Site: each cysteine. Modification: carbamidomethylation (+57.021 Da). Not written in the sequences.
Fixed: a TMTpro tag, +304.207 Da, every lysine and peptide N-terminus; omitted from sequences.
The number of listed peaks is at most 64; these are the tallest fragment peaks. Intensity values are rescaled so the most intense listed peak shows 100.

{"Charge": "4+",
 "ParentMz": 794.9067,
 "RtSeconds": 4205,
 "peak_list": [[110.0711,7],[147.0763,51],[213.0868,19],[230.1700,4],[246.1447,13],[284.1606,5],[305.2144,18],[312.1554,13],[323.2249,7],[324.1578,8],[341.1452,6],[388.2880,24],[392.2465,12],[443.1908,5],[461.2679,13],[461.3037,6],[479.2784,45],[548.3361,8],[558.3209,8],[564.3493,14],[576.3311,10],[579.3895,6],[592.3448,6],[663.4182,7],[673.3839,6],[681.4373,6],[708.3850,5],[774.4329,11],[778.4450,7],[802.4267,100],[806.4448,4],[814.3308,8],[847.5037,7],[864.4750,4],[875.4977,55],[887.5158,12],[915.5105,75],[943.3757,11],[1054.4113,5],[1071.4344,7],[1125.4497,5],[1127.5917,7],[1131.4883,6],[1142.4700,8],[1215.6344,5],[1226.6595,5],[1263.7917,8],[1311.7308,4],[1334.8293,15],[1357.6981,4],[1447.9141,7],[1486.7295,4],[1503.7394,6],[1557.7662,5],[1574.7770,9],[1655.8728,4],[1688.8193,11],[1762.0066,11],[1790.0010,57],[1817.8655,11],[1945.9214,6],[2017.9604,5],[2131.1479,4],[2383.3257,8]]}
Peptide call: SSPPELPDVMKPQDSGGSANEQAVQ, very strong, 99%
Calculated monoisotopic mass: 3175.5953 Da
Precursor error: +0.8 ppm
Intensity explained: 71%
Measured neutral mass: 3175.598 Da
Specificity: one end was not made by the enzyme
Peaks accounted for: 802.4267 is b5 | 915.5105 is b6 | 1790.0010 is b11 | 875.4977 is int PDVMK | 147.0763 is y1 | 479.2784 is b2 | 213.0868 is int PD | 305.2144 is whole tag | 564.3493 is int MK | 312.1554 is int PDV | 461.2679 is b2-H2O | 246.1447 is y2 | 887.5158 is a6 | 392.2465 is b1 | 774.4329 is a5 | 1762.0066 is a11 | 576.3311 is b3 | 324.1578 is int PPE | 558.3209 is b3-H2O | 548.3361 is a3 | 663.4182 is int VMK | 1127.5917 is b8 | 778.4450 is int DVMK | 341.1452 is int PQD | 673.3839 is b4 | 1226.6595 is b9 | 443.1908 is int ANEQ | 1357.6981 is b10

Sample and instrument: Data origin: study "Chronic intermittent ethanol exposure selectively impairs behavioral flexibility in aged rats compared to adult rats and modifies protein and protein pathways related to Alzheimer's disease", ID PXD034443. The specimen is from Rattus norvegicus. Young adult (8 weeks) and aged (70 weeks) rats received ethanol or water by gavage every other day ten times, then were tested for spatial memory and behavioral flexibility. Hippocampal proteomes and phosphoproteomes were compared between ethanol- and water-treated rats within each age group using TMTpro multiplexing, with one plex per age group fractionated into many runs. Experimental condition: material: hippocampus; time: aged (70 weeks old at start); tmt mix: ethanol gavage and water gavage rats; fraction: 20. Enzyme: trypsin. Instrument = Q Exactive HF.